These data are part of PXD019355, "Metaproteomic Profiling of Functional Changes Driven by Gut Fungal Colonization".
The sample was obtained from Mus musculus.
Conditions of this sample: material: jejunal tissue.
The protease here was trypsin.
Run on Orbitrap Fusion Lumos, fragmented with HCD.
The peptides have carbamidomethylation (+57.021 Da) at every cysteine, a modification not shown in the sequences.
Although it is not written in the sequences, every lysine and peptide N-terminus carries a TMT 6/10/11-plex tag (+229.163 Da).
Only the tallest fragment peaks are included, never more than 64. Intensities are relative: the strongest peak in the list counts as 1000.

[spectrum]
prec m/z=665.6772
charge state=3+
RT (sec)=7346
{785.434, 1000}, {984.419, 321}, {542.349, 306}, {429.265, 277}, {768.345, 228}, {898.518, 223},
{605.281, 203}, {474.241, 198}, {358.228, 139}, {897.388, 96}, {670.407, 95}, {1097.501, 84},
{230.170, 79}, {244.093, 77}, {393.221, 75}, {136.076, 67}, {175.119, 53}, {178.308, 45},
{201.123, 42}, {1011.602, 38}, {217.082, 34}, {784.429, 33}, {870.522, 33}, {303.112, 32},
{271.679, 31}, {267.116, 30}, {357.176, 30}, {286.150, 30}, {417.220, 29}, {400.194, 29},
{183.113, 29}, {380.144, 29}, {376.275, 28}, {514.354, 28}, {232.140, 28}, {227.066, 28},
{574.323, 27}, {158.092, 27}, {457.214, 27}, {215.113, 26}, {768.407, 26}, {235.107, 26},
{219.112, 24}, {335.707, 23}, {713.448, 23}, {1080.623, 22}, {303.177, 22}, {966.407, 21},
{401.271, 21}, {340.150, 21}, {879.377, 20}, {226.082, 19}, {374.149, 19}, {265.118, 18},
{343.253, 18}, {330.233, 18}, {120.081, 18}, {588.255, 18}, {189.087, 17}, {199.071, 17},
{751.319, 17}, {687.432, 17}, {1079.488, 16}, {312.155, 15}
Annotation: b5 (785.434); y9 (984.419); b3 (542.349); b2 (429.265); y7 (768.345); b6 (898.518); y6 (605.281); y5 (474.241); b1 (358.228); y8 (897.388); b4 (670.407); y10 (1097.501); intact tag (230.170); internal QD (244.093); imm. Y (136.076); y1 (175.119); internal LS (201.123); b7 (1011.602); internal SE (217.082); a6 (870.522); internal MGN (303.112); internal LQD (357.176); y3-NH3 (286.150); y4 (417.220); y4-NH3 (400.194); internal LS-H2O (183.113); internal SEY (380.144); a3 (514.354); y2 (232.140); y1-NH3 (158.092); y5-NH3 (457.214); y2-NH3 (215.113); b5-NH3 (768.407); b8-H2O (1080.623); y3 (303.177); y9-H2O (966.407); a2 (401.271); y8-H2O (879.377); internal MGNA (374.149); a1 (330.233); y6-NH3 (588.255); internal SE-CO (189.087); internal SE-H2O (199.071); y7-NH3 (751.319); y10-H2O (1079.488)
Putative IDs:
  QALQDLLSEYMGNAGR | high
Elemental formula: C82[13C]4H140N23[15N]O28S; Calculated mass: 1994.0094 Da; Precursor mass error: +0.2 ppm; Share of listed intensity explained: 89%; Bonds covered: 15 of 15; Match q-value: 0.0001; Protein match: Catenin alpha-1 (Ctnna1, P26231); Location: 342-357; Species: Mus musculus; Measured neutral mass: 1994.010 Da; Order not fixed by the main ion series: none